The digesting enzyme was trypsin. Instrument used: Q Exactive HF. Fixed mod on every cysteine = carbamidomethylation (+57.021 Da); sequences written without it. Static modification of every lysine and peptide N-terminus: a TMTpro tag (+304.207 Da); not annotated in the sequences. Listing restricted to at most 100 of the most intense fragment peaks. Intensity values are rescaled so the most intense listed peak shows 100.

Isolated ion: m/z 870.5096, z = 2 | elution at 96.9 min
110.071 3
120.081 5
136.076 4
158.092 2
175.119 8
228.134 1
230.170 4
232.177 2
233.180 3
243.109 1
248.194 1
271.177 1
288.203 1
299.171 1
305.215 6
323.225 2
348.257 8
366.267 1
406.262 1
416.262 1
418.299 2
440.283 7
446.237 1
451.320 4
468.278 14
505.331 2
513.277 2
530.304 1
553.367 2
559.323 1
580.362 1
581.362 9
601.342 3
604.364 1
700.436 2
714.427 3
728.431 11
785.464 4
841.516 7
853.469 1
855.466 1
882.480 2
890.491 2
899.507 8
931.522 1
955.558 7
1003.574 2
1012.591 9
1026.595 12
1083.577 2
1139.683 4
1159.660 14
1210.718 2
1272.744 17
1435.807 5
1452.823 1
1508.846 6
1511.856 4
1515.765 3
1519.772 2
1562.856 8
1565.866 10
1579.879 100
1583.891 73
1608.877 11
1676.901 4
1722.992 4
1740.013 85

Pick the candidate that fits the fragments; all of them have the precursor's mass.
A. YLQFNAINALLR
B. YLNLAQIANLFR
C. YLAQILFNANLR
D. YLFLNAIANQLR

D, that is, YLFLNAIANQLR.

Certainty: very strong, 99%
What each peak is:
| m/z | ion |
|---|---|
| 120.081 | imm(F) |
| 136.076 | imm(Y) |
| 158.092 | y1-NH3 |
| 175.119 | y1 |
| 271.177 | y2-NH3 |
| 288.203 | y2 |
| 299.171 | int. LNA |
| 305.215 | intact tag |
| 416.262 | y3 |
| 440.283 | a1 |
| 446.237 | int. FLNA |
| 468.278 | b1 |
| 513.277 | y4-NH3 |
| 530.304 | y4 |
| 553.367 | a2 |
| 581.362 | b2 |
| 601.342 | y5 |
| 700.436 | a3 |
| 714.427 | y6 |
| 728.431 | b3 |
| 785.464 | y7 |
| 841.516 | b4 |
| 882.480 | y8-NH3 |
| 899.507 | y8 |
| 955.558 | b5 |
| 1012.591 | y9 |
| 1026.595 | b6 |
| 1139.683 | b7 |
| 1159.660 | y10 |
| 1210.718 | b8 |
| 1272.744 | y11 |
| 1452.823 | b10 |
| 1740.013 | precursor |